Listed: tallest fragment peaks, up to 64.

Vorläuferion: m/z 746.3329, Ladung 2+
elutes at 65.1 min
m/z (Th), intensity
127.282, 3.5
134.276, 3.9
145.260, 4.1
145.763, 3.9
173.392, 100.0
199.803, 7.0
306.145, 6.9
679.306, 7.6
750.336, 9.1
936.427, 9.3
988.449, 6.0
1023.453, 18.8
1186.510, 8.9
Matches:
1. SAFYSWASNMEAK [90%]
PTMs: none
Molecular formula: C67H94N16O21S
Theoretical neutral mass: 1490.6500 Da
Precursor error: +0.8 ppm
From protein: cytochrome-c oxidase (ctaC2, A0A0D8FR91)
Species: Ferrimicrobium acidiphilum
Residues the ladder does not order: S1-F3, S8-K13
Fragment ions:
* 1023.453 = y9
* 936.427 = y8
* 750.336 = y7
* 1186.510 = y10
* 679.306 = y6
* 306.145 = b3

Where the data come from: In terms of species, the sample is from Ferrimicrobium acidiphilum DSM 19497. Sample details: run type: fraction series; strain: DSM 19497; material: cells; fraction: basic reverse phase fraction 12. The peptides result from digestion with trypsin. The peptide ions were fragmented by HCD; the mass spectrometer was Orbitrap Fusion.